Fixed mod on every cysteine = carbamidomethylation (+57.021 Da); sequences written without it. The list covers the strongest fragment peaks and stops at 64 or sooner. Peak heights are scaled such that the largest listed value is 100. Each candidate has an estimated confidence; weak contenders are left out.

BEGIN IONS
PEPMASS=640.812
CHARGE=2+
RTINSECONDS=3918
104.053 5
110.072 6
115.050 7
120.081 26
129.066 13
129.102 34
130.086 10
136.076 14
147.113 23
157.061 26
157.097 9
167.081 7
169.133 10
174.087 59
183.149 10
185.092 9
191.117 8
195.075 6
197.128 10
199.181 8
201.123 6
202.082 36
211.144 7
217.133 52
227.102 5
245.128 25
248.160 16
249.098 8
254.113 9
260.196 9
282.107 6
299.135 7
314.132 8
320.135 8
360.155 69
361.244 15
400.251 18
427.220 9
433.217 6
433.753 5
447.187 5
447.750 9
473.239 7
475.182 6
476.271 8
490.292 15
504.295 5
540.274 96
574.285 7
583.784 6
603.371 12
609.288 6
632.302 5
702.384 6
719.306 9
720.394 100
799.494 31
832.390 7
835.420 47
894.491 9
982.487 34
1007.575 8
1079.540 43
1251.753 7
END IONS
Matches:
1. NSPFDPFDLTK	99%
Modified residues: none | Molecular formula: C59H85N13O19 | Theoretical neutral mass: 1279.6085 Da | Share of listed intensity explained: 70% | Bonds covered: 9 of 10 | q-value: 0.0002 | Protein match: Catalase (PSYICH_LOCUS2330, A0A9P0CCJ7) | Position in protein: 288-298 | Species: Psylliodes chrysocephalus
Fragment assignments: 147.113: y1, 248.160: y2, 361.244: y3, 476.271: y4, 720.394: y6, 835.420: y7, 982.487: y8, 1079.540: y9, 540.274: y9++, 583.784: y10++, 202.082: b2, 299.135: b3, 129.102: y1-H2O, 130.086: y1-NH3, 702.384: y6-H2O, 282.107: b3-NH3, 174.087: a2, 632.302: precursor-NH3++, 157.097: int. SP-CO, 167.081: int. SP-H2O, 185.092: int. SP, 217.133: int. PF-CO, 245.128: int. PF, 360.155: int. PFD, 447.187: int. SPFD, 473.239: int. PFDL, 475.182: int. DPFD, 574.285: int. PFDLT, 719.306: int. PFDPFD, 120.081: imm(F)

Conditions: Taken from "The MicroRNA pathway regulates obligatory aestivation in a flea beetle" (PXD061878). The material is from Psylliodes chrysocephalus. Conditions of this sample: material: whole body, adult females (pool of 4). Proteolytic enzyme: trypsin. Tandem mass spectra were obtained on Q Exactive by means of HCD fragmentation.